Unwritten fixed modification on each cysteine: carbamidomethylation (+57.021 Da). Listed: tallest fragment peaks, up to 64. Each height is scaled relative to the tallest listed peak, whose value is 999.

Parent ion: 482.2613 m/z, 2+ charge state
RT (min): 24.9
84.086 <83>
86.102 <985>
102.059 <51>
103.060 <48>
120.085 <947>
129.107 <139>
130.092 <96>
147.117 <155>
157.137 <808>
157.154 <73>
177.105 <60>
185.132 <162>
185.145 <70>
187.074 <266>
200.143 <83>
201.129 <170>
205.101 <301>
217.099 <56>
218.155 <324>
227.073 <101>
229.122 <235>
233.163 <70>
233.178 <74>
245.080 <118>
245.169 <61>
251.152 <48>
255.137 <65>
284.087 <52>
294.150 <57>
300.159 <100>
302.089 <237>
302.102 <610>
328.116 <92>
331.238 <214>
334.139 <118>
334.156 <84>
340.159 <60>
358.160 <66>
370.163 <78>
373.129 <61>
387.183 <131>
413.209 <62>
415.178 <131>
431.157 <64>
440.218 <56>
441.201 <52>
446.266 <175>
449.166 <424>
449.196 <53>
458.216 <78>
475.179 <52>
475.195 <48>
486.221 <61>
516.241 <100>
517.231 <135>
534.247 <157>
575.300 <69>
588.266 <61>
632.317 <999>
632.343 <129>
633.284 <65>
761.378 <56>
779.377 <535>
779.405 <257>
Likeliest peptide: ALFGEDLAK
P(correct): 99%
Monoisotopic mass: 962.5073 Da
Explained intensity: 54%
Bond coverage: 7 of 8
Taxon: Helicobacter pylori
Residues the ladder does not order: A1-L2
Peak assignments: 120.085 = immonium F, 129.107 = y1-H2O, 130.092 = y1-NH3, 147.117 = y1, 157.137 = a2, 185.132 = b2, 200.143 = y2-H2O, 201.129 = y2-NH3, 218.155 = y2, 284.087 = GED-H2O internal, 300.159 = DLA internal, 302.102 = GED internal, 331.238 = y3, 334.139 = FGE internal, 340.159 = EDL-H2O internal, 358.160 = EDL internal, 446.266 = y4, 449.166 = FGED internal, 575.300 = y5, 632.317 = y6, 633.284 = b6, 761.378 = y7-H2O, 779.405 = y7

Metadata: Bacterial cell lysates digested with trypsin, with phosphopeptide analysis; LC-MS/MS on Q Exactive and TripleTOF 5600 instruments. Sample conditions: organism: Helicobacter pylori. The proteins had been digested by trypsin.